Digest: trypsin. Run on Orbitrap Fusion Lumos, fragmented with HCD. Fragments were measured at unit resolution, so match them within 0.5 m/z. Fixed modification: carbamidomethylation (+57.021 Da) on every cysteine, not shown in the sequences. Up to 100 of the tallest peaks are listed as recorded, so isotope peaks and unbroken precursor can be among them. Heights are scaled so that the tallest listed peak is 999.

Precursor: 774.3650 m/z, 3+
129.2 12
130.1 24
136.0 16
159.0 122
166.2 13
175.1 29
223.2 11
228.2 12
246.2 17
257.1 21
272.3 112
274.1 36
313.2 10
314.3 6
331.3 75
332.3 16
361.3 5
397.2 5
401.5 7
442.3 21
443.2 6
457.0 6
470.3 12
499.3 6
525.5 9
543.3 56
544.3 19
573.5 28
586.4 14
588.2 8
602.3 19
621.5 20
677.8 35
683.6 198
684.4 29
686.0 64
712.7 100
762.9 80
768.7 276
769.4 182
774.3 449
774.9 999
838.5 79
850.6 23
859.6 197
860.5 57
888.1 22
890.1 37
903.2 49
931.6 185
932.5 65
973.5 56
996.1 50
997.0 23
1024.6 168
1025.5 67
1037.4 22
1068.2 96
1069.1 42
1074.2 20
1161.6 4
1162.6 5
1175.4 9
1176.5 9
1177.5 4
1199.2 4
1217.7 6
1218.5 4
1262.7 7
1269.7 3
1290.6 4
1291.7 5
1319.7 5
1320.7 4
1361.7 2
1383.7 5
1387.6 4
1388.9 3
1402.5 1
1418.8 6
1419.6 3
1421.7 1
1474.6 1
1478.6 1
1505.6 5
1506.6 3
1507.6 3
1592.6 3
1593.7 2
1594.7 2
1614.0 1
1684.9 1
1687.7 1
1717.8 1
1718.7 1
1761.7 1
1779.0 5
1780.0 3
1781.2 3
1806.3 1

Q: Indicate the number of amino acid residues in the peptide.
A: Peptide length = 21 residues.

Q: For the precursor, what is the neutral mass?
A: Mass (neutral) 2320.073 Da, computed as (m/z − 1.00728) × 3.

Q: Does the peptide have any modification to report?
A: None to report.

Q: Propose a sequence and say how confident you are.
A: WSWGSPLHGSSSIHSGDPDRR
Match confidence: high, 99%

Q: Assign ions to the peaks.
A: 768.7 -> parent-H2O+++, 683.6 -> y19+++, 859.6 -> y16++, 931.6 -> y18++, 1024.6 -> y19++, 159.0 -> W immonium, 272.3 -> y4++, 712.7 -> y20+++, 1068.2 -> y20++, 331.3 -> y2, 686.0 -> y13++, 543.3 -> y4, 996.1 -> b19++, 903.2 -> y17++, 890.1 -> b17++, 274.1 -> b2, 175.1 -> y1, 573.5 -> y16+++, 850.6 -> y16-H2O++, 442.3 -> b3-H2O, 621.5 -> y18+++, 1074.2 -> b20++, 602.3 -> y17+++, 544.3 -> y4 M+1, 246.2 -> a2, 586.4 -> b5-H2O, 166.2 -> y2++, 470.3 -> y8++, 313.2 -> y2-H2O, 525.5 -> y4-H2O, 443.2 -> b3-H2O M+1, 499.3 -> b4-H2O

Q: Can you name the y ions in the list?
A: y1, y2, y4, y8, y13, y16, y17, y18, y19 and y20.

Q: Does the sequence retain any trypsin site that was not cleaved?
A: 1, located after R20.

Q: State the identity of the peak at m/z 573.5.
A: Peak m/z 573.5 -> y16+++: the last 16 residues (PLHGSSSIHSGDPDRR), charge 3+.

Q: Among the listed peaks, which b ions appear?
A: b2, b17, b19 and b20.